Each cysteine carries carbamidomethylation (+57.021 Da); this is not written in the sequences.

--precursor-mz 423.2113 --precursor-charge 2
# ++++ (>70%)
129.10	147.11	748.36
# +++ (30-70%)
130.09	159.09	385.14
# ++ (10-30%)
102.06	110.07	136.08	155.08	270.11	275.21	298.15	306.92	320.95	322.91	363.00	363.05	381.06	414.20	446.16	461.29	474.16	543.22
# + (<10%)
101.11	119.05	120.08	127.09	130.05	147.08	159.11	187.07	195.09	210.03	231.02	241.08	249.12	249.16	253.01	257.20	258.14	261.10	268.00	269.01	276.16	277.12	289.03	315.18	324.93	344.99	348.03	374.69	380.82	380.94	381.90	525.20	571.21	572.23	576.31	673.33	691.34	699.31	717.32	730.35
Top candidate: PGDDWKK
Estimated confidence: very high, 99%
Also possible: none in contention
Modified residues: none
Molecular formula: C38H56N10O12
Error: +0.2 ppm
Explained intensity: 66%
Source protein: Probable ATP-dependent RNA helicase DDX6 (DDX6, P26196)
Species: Homo sapiens
Order not fixed by the main ion series: none
Ion assignments:
- imm K, 101.11
- a2, 127.09
- y1-H2O, 129.10
- y1-NH3, 130.09
- y1, 147.11
- b2, 155.08
- imm W, 159.09
- y2-H2O, 257.20
- b3, 270.11
- y2, 275.21
- internal WK, 315.18
- y6²⁺, 374.69
- b4, 385.14
- prec-H2O²⁺, 414.20
- y3, 461.29
- internal GDDW, 474.16
- a5, 543.22
- b5, 571.21
- y4, 576.31
- y5-H2O, 673.33
- y5, 691.34
- b6, 699.31
- y6-H2O, 730.35
- y6, 748.36

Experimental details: The sample analysed here came from Homo sapiens. Sample details: material: colorectal tissue, microdissected cells (FFPE); clinical group: adenoma. Protein digestion was performed with trypsin. Fragmentation was carried out by HCD.